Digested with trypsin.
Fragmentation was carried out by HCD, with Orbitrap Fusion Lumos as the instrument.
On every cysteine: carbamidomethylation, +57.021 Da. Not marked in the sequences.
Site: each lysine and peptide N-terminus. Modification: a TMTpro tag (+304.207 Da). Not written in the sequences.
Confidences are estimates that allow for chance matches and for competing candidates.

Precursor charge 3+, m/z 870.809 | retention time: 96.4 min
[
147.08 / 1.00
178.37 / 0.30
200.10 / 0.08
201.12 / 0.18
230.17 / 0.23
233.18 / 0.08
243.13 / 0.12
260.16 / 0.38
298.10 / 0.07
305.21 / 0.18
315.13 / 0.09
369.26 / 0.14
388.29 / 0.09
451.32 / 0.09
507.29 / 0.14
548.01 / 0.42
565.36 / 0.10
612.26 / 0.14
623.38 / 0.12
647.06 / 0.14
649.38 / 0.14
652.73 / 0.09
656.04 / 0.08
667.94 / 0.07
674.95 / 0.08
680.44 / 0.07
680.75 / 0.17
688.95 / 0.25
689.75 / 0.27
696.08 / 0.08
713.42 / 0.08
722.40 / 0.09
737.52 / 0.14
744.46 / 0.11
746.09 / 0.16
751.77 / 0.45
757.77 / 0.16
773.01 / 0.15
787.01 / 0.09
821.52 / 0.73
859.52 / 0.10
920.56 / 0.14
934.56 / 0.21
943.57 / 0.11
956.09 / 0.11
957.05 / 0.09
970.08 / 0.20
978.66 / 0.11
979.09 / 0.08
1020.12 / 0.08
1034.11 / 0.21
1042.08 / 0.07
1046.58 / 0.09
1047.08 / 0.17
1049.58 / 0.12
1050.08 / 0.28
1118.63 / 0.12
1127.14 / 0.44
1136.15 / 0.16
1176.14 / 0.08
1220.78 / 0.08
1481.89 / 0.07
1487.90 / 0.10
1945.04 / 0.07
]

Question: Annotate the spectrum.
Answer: 147.08 is y1 | 821.52 is b9-H3PO4++ | 1127.14 is b15-H3PO4++ | 260.16 is y2 | 688.95 is b6++ | 1034.11 is b13-H3PO4++ | 934.56 is b11-H3PO4++ | 970.08 is b12-H3PO4++ | 305.21 is whole tag | 369.26 is b1++ | 737.52 is b1 | 612.26 is internal PEAQAD | 243.13 is y2-NH3 | 978.66 is b3 | 787.01 is b8++ | 315.13 is internal QAD | 200.10 is internal AQ | 1176.14 is b15++ | 1220.78 is b5 | 680.44 is b6-NH3++

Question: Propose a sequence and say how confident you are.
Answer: KLQLERPVS[Phospho]PEAQADLQ
Chance of being right: 0.99

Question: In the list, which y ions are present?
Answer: y1 and y2.

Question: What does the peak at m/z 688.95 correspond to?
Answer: Assignment for m/z 688.95: b6++, i.e. the first 6 residues (KLQLER), charge 2+.